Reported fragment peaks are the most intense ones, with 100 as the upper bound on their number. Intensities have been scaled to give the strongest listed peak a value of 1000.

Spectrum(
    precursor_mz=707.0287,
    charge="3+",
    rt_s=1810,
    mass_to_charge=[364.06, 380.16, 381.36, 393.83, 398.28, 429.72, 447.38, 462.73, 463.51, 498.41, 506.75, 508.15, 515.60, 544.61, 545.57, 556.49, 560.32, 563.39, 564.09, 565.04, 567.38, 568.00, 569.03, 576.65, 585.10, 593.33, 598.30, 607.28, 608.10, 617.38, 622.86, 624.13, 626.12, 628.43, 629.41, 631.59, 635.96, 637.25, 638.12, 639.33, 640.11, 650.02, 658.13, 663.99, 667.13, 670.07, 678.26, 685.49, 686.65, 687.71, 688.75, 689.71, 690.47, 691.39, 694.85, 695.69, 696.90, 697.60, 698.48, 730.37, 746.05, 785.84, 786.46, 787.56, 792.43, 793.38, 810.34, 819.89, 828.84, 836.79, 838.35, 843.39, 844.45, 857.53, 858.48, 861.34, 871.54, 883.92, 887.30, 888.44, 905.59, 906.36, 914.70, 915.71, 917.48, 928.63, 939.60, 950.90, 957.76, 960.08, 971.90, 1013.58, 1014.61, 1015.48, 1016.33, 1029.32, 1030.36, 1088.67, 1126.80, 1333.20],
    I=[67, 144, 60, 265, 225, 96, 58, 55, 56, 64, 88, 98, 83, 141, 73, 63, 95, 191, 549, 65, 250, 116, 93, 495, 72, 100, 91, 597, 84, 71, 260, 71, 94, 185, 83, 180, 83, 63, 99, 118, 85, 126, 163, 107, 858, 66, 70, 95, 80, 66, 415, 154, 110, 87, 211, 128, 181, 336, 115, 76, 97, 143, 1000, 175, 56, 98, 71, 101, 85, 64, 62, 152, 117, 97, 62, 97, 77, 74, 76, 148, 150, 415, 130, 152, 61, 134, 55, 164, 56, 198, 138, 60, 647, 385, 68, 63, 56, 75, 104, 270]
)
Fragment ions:
y7: 786.46
b14++: 667.13
y12++: 607.28
b9: 906.36
y7++: 393.83
y19++: 960.08
y7 iso1: 787.56
b9-H2O: 888.44
y9: 928.63
y13++: 663.99
y10++: 508.15
b8: 793.38
y8: 857.53
y5: 560.32
y17++: 828.84
b3: 364.06
y8 iso1: 858.48
y4: 447.38
Ranking:
1. TVYVN[+0.9840]GSAIPTSAAPEITNGR	high, 90%
Error: +2.3 ppm | Bonds covered: 11 of 20 | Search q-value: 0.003 | From protein: Copper amine oxidase-like N-terminal domain-containing protein (CLNEO_01590, A0A136WHZ4) | Residues: 753-773 | Taxon: Anaerotignum neopropionicum | Order taken from the database: T1-V2, N5-A8, P10-T11, P15-E16, T18-R21

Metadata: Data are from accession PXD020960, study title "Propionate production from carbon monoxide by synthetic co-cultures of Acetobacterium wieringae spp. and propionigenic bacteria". Organisms in this study: Acetobacterium wieringae and Anaerotignum neopropionicum DSM 3847. The sample: strain: Acetobacterium wieringae strain JM + Anaerotignum neopropionicum DSM 3847; material: cell pellet; treatment: carbon monoxide with 20 mM acetate; medium: basal medium with 1 mM formate, 0.1 g/L yeast extract, 20 mM acetate, CO/N2/CO2 (50:30:20) headspace; time: day 15; extract: SDS lysate, in-gel trypsin digest; fraction: gel slice 2. Peptides were generated by digestion with trypsin. MS/MS on LTQ Orbitrap, fragmentation by CID. Fragments were measured at unit resolution, so match them within 0.5 m/z.